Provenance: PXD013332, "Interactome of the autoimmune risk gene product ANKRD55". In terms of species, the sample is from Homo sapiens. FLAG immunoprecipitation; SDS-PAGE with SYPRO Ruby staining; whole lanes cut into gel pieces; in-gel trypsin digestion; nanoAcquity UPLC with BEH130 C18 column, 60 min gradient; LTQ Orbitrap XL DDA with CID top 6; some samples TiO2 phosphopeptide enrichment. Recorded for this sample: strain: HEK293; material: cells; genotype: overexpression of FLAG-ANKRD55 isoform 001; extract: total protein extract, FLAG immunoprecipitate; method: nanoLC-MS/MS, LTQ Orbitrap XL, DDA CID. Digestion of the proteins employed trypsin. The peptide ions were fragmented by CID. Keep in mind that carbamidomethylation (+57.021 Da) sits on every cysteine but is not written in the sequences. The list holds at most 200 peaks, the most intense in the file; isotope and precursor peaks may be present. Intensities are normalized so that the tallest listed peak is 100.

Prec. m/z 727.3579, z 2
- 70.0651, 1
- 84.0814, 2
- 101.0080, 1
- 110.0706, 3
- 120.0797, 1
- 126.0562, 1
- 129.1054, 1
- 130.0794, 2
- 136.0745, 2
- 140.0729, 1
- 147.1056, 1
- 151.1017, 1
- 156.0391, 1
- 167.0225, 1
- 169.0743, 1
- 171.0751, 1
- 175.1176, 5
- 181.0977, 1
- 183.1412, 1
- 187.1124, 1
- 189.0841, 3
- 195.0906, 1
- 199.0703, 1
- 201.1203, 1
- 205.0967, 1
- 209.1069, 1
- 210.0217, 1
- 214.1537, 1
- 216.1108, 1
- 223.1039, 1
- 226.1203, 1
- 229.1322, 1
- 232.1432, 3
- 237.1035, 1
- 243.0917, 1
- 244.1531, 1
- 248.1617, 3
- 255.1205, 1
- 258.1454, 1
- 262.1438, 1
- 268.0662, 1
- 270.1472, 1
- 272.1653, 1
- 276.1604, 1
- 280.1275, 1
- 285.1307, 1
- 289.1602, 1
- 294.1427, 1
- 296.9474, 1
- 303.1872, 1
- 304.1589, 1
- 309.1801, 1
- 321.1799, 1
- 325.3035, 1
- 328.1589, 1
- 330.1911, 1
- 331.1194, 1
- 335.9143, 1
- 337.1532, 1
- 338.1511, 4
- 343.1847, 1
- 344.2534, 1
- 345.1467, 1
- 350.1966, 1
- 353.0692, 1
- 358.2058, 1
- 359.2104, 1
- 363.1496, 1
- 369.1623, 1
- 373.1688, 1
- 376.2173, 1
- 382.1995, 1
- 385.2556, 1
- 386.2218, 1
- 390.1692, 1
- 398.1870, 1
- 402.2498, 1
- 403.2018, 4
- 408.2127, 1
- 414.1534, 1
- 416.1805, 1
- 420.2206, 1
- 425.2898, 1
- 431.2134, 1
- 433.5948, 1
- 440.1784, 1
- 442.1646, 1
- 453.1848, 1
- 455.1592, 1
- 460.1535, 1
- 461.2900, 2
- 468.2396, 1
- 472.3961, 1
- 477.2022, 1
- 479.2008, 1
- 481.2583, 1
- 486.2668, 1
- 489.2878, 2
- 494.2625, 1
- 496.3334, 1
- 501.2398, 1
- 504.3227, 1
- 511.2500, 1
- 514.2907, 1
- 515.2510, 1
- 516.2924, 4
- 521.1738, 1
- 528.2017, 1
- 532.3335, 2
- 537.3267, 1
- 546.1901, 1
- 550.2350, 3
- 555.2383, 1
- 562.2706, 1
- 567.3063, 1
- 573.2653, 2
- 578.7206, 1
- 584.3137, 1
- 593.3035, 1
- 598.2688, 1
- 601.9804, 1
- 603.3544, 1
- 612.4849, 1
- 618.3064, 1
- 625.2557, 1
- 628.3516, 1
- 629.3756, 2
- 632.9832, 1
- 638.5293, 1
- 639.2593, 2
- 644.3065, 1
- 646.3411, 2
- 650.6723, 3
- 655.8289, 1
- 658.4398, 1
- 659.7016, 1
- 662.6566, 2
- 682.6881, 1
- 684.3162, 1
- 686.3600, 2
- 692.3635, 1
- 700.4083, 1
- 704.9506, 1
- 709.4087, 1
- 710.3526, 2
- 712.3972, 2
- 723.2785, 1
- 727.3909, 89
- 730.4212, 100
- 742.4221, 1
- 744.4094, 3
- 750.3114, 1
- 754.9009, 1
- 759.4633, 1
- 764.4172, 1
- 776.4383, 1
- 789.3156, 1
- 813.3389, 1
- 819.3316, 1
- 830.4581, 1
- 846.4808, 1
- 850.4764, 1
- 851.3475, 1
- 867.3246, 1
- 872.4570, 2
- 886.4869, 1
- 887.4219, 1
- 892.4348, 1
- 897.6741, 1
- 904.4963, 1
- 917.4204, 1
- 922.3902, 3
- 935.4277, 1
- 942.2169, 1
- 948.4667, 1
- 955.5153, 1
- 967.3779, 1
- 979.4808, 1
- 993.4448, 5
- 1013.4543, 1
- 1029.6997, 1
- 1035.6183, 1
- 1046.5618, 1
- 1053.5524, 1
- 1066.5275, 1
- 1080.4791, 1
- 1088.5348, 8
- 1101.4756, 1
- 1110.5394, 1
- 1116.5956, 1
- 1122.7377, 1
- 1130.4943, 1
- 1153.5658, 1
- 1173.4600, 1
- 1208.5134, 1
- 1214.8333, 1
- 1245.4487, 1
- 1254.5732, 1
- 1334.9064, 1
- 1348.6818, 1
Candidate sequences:
1. LPLHAATAEPDM[Dioxidation]R [low]
Neutral mass: 1452.701 Da
Fragment matches: 70.0651 (imm. P), 110.0706 (imm. H), 175.1176 (y1), 338.1511 (y2), 453.1848 (y3), 461.2900 (b4), 532.3335 (b5), 550.2350 (y4), 603.3544 (b6), 750.3114 (y6), 851.3475 (y7), 886.4869 (b9-H2O), 904.4963 (b9), 922.3902 (y8), 993.4448 (y9), 1116.5956 (b11), 1130.4943 (y10)